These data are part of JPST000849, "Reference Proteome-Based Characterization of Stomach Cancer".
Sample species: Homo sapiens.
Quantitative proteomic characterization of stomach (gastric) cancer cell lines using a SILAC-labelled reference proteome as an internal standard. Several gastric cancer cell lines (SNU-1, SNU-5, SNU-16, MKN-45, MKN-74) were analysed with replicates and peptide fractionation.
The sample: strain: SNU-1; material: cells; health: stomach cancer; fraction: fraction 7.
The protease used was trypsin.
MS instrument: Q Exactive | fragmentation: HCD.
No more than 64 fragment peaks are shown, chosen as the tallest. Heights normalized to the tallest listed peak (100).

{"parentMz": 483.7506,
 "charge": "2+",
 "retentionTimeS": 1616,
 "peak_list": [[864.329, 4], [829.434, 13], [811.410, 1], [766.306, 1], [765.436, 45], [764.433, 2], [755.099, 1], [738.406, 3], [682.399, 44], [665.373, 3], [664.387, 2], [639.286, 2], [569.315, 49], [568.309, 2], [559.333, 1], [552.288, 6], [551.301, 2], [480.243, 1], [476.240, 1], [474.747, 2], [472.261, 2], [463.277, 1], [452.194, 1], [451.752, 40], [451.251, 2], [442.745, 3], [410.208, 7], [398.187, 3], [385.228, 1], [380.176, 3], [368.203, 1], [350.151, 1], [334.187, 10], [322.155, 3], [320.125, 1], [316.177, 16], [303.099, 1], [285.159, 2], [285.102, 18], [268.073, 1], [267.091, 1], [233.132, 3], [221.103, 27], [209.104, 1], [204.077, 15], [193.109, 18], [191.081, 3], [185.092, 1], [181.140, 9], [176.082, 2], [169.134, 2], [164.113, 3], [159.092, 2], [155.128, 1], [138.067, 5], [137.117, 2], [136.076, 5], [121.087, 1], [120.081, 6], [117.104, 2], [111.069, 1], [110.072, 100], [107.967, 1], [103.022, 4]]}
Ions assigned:
181.140 → y1
385.228 → y3
472.261 → y4
569.315 → y5
285.159 → y5++
682.399 → y6
829.434 → y7
285.102 → b2
398.187 → b3
639.286 → b6
164.113 → y1-NH3
368.203 → y3-NH3
551.301 → y5-H2O
552.288 → y5-NH3
664.387 → y6-H2O
665.373 → y6-NH3
765.436 → y7-CH4SO
221.103 → b2-CH4SO
267.091 → b2-H2O
334.187 → b3-CH4SO
380.176 → b3-H2O
451.752 → precursor-CH4SO++
474.747 → precursor-H2O++
185.092 → int. PS
110.072 → H immonium
120.081 → F immonium
Possible sequences: {"HM[Oxidation]LPSGFR[Label:13C(6)]": "99%"}
Mods: oxidation on M2 and a heavy SILAC label on R8 | Formula: C36[13C]6H65N13O11S | Calculated mass: 965.4849 Da | Explained intensity: 76% | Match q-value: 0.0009 | Organism: Homo sapiens | Measured neutral mass: 965.487 Da | Order not shown by the fragments: none